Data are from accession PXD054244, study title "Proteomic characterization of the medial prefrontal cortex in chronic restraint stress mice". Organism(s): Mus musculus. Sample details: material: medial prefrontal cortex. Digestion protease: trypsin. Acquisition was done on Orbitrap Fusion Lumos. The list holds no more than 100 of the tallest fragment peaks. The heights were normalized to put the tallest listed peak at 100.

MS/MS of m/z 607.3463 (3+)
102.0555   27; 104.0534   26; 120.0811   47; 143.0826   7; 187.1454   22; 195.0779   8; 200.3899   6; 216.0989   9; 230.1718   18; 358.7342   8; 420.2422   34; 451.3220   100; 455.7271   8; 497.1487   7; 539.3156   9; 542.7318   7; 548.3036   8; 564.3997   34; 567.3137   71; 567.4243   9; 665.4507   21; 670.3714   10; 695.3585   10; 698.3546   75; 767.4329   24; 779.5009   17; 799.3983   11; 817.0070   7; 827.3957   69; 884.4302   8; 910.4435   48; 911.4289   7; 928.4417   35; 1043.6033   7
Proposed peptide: [TMTpro]-DFMETLNTLK[TMTpro]
Probability: 0.99
Close rivals: nothing close
PTMs: a TMTpro tag on the N-terminus and a TMTpro tag on K10
Molecular formula: C69[13C]14H136N14[15N]4O24S
Precursor mass error: +6.8 ppm
Matched intensity: 78%
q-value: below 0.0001
Residues the ladder does not order: none
Explained peaks: 102.06 [immonium E], 104.05 [immonium M], 120.08 [immonium F], 216.10 [internal NT], 420.24 [b1], 451.32 [y1], 539.32 [a2], 564.40 [y2], 567.31 [b2], 665.45 [y3], 698.35 [b3], 779.50 [y4], 799.40 [a4], 827.40 [b4], 910.44 [b5-H2O], 928.44 [b5]